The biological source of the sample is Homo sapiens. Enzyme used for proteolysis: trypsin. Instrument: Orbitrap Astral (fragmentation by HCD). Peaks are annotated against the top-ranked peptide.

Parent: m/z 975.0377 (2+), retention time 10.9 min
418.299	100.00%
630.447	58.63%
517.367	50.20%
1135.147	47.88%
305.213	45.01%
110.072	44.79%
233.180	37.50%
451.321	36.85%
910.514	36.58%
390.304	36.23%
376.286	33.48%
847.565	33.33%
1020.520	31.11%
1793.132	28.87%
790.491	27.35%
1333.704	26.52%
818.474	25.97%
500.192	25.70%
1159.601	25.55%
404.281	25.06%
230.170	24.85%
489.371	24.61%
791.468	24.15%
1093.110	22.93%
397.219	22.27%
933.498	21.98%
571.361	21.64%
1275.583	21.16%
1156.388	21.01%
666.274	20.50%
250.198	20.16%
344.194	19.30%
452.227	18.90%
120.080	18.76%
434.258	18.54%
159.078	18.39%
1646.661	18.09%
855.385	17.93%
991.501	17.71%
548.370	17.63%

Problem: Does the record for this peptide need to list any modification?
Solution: Yes, modified as follows: a TMTpro tag on the N-terminus, carbamidomethylation on C4 and a TMTpro tag on K11.

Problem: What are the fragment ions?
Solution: 451.321 (y1), 818.474 (y4), 1159.601 (y7), 418.299 (b1), 517.367 (b2), 630.447 (b3), 790.491 (b4), 390.304 (a1), 489.371 (a2), 120.080 (immonium F), 305.213 (cleaved tag)

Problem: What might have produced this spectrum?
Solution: {"[TMTpro]-LVIC[Carbamidomethyl]PDEGFYK[TMTpro]": "confident"}

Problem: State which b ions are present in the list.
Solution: b1, b2, b3 and b4.

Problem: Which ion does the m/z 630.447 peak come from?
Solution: The peak at m/z 630.447 is assigned to b3, which represents the first 3 residues (LVI), charge 1+.

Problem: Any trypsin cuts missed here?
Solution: Missed sites: 0.